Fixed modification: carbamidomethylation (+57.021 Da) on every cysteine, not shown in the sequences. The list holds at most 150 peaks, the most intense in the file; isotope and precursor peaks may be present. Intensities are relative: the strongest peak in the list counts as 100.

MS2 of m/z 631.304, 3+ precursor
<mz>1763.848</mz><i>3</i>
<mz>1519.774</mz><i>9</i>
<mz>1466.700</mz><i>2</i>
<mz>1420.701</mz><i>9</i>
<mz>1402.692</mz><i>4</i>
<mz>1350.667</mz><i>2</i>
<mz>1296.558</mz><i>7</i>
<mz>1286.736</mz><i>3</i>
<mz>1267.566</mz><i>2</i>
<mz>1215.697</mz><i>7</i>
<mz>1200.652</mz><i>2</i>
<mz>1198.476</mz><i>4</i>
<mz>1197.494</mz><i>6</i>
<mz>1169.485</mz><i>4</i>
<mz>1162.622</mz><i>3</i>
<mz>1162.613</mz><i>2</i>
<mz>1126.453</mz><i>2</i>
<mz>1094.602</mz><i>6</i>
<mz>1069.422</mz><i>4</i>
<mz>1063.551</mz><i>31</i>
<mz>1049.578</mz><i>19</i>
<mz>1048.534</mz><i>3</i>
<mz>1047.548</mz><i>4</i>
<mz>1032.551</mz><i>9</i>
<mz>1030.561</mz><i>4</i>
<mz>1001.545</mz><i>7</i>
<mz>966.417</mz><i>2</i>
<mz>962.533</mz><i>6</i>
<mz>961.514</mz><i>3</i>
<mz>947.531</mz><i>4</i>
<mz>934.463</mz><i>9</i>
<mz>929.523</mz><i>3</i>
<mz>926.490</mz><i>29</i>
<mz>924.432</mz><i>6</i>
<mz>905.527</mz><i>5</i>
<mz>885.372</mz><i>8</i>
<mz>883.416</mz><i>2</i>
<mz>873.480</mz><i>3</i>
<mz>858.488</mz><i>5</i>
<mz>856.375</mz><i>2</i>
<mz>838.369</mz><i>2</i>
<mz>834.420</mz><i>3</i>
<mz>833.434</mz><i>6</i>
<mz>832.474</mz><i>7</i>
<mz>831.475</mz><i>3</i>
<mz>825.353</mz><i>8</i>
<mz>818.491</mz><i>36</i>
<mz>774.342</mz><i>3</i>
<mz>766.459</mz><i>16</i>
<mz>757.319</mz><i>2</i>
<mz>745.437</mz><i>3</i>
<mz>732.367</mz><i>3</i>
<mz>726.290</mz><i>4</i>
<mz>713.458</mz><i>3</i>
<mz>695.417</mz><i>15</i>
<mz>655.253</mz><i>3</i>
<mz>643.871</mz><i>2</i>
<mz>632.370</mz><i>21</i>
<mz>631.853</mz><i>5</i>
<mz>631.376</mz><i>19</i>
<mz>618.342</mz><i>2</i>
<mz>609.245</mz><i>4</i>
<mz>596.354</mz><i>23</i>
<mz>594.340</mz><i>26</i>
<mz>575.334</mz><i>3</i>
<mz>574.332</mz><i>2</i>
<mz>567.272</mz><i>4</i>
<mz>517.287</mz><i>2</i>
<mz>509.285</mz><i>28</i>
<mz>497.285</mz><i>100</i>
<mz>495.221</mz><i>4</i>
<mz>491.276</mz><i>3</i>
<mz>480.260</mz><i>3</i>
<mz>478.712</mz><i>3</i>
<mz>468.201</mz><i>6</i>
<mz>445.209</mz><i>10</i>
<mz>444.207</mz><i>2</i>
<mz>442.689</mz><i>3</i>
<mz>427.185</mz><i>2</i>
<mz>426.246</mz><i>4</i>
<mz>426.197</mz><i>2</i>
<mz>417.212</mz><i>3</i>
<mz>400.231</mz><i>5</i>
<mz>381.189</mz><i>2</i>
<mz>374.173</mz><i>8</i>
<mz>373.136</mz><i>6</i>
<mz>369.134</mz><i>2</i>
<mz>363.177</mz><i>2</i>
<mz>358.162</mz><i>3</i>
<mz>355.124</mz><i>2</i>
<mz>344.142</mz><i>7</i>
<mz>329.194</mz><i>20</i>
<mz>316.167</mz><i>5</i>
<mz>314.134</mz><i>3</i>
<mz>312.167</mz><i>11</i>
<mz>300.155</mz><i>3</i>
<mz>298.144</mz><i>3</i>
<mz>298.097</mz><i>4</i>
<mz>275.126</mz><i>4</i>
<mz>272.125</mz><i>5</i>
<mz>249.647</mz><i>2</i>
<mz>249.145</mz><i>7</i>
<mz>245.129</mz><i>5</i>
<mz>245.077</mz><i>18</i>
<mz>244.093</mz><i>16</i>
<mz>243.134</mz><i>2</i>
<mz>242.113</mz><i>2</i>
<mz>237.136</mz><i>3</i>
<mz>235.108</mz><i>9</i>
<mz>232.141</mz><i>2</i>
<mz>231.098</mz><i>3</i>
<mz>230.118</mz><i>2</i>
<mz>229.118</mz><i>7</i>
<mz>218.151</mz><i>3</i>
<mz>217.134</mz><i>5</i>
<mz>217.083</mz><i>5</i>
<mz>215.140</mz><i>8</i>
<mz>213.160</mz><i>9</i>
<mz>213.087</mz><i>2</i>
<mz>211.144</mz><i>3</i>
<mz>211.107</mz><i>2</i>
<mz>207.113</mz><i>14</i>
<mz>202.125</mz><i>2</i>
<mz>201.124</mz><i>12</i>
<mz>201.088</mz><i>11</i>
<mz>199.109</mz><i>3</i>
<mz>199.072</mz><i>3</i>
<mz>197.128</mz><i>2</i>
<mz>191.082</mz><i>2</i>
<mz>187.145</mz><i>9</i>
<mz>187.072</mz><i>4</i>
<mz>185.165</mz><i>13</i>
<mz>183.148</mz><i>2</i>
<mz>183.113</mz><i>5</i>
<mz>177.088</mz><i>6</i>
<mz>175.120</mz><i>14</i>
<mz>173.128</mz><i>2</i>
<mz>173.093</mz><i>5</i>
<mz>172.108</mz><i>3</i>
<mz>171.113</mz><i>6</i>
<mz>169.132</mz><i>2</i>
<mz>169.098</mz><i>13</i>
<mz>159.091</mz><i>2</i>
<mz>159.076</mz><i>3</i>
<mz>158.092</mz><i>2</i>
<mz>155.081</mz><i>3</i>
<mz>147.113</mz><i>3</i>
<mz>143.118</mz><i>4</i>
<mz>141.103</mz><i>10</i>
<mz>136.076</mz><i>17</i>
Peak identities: 175.120 y1 +R, 232.141 y2 +G, 329.194 y3 +P, 400.231 y4 +A, 497.285 y5 +P, 249.145 y5++, 596.354 y6 +V, 695.417 y7 +V, 766.459 y8 +A, 926.490 y9 +C, 1063.551 y10 +H, 1162.622 y11 +V, 1420.701 y13 +EE, 1519.774 y14 +V, 1763.848 y16 +DE, 244.093 b3 +GAD, 373.136 b4 +E, 966.417 b9, 1126.453 b10 +C, 1197.494 b11 +A, 1296.558 b12 +V, 158.092 y1-NH3, 312.167 y3-NH3, 480.260 y5-NH3, 1402.692 y13-H2O, 355.124 b4-H2O, 1169.485 a11, 358.162 internal EVE, 369.134 internal HCA, 468.201 internal VHCA, 495.221 internal EEVH, 249.647 y5++ isotope
Best match: GADEVEEVHCAVVPAPGR
Conf.: 99%
Calculated monoisotopic mass: 1890.8894 Da | Bonds covered: 15 of 17 | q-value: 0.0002 | Source protein: 8-demethylnovobiocic acid synthase (novL4, A0ABY3Z7V1) | Order taken from the database: G1-A2

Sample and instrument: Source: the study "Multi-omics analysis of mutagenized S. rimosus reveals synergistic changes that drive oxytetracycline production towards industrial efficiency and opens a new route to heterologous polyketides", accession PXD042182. Sample organism: Streptomyces rimosus subsp. rimosus. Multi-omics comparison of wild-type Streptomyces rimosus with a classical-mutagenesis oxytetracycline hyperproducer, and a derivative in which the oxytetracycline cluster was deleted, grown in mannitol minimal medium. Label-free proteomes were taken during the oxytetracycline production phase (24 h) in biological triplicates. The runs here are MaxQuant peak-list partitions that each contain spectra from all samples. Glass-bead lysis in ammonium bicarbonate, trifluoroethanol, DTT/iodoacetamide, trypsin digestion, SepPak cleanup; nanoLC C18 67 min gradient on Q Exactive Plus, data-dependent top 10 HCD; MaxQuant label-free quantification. Recorded for this sample: material: cells. Digestion protease: trypsin. Note that fragments of known charge are reported as if singly charged.